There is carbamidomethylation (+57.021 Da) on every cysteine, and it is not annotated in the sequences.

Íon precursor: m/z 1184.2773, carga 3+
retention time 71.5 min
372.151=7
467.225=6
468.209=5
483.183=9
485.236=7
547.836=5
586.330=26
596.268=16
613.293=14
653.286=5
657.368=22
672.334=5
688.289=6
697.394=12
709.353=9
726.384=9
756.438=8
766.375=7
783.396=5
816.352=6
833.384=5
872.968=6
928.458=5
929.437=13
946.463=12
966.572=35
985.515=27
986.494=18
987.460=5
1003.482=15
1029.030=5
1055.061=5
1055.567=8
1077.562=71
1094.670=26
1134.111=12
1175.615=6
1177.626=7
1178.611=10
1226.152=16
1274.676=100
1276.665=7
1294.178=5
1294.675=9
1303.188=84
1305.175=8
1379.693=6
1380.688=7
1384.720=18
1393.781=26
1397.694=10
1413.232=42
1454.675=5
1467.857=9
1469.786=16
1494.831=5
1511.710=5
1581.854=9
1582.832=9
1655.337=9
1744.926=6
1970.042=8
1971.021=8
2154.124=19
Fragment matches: y5 (586.330), y6 +A (657.368), y7 +V (756.438), y9 +PI (966.572), y10 +K (1094.670), y10++ (547.836), y13 +PSD (1393.781), y13++ (697.394), y14 +T (1494.831), y15 +S (1581.854), y16 +Y (1744.926), y16++ (872.968), y18 +PQ (1970.042), y18++ (985.515), y19++ +S (1029.030), y20 +P (2154.124), y20++ (1077.562), y21++ +L (1134.111), y22++ +S (1177.626), y23++ +P (1226.152), y24++ +P (1274.676), y25++ +G (1303.188), y26++ +Y (1384.720), y27++ +G (1413.232), y28++ +L (1469.786), y32++ (1655.337), b6 (613.293), b7 +L (726.384), b8 +G (783.396), b9 +Y (946.463), b10 +G (1003.482), b14 (1397.694), y25-H2O++ (1294.178), y25-NH3++ (1294.675), b5-NH3 (467.225), b6-NH3 (596.268), b7-NH3 (709.353), b8-NH3 (766.375), b9-H2O (928.458), b9-NH3 (929.437), b14-H2O (1379.693), b14-NH3 (1380.688), p-NH3+++ (1178.611), internal AGNE (372.151)
Leading candidate: IQAGNELGYGPPSLPSPQYSTPSDKPIVAPSNIR - confident, 99%
Elemental formula: C158H248N42O51; Mass error: -0.1 ppm; Share of listed intensity explained: 85%; From protein: Contactin (A0A7M7Q6K3); Residues: 861-894; Species: Nasonia vitripennis; Order not fixed by the main ion series: I1-Q2, A3-E6, P17-Q18, P22-D24, P26-I27, P30-R34

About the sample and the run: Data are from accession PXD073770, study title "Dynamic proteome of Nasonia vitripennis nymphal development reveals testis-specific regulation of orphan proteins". The biological material was derived from Nasonia vitripennis. For digestion, trypsin was used. For these measurements the instrument was Q Exactive HF.